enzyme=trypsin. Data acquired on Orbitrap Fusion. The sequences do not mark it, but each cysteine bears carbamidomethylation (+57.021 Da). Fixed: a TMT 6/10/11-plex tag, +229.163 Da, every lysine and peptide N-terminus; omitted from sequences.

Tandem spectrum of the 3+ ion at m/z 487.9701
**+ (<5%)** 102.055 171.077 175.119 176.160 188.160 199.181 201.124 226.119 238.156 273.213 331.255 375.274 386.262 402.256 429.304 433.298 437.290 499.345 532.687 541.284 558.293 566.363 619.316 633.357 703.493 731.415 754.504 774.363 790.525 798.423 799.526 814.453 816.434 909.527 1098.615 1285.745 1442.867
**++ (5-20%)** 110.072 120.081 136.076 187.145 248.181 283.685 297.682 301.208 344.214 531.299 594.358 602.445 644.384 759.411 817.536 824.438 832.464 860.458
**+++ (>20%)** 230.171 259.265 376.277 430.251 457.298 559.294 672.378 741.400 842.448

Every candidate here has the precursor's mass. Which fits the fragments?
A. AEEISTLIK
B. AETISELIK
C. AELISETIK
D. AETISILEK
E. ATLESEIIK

A; AEEISTLIK.

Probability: 0.99
Marked peaks:
ion	m/z
immonium E	102.055
internal IS	201.124
tag ion	230.171
a1	273.213
b1	301.208
y1	376.277
a2	402.256
b2	430.251
a3	531.299
b3-H2O	541.284
b3	559.294
y3	602.445
a4	644.384
b4	672.378
y4	703.493
a5	731.415
b5-H2O	741.400
b5	759.411
y5	790.525
a6	832.464
b6-H2O	842.448
b6	860.458